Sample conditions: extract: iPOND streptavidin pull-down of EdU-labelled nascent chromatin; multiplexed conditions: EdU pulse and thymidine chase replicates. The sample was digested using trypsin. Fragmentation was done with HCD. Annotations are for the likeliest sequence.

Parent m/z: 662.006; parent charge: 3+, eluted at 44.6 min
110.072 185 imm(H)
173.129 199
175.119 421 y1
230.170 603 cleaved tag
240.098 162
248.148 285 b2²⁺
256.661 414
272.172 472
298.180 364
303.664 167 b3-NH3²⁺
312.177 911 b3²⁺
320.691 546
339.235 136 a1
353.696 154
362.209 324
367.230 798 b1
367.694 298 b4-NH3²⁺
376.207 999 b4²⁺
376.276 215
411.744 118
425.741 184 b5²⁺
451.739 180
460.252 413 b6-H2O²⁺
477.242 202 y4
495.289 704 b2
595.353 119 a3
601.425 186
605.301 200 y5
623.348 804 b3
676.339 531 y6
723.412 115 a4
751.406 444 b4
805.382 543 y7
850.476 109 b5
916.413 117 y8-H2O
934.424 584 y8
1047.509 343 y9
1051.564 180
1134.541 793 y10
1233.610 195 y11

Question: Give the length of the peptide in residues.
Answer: It has 15 residues.

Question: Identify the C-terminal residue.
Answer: Residue: arginine (R).

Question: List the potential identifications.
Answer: [+229.1629]-HQQQVSLEEAQNTSR
How sure: 99%

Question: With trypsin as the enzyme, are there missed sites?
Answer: No, none.

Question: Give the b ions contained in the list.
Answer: b1, b2, b3, b4 and b5.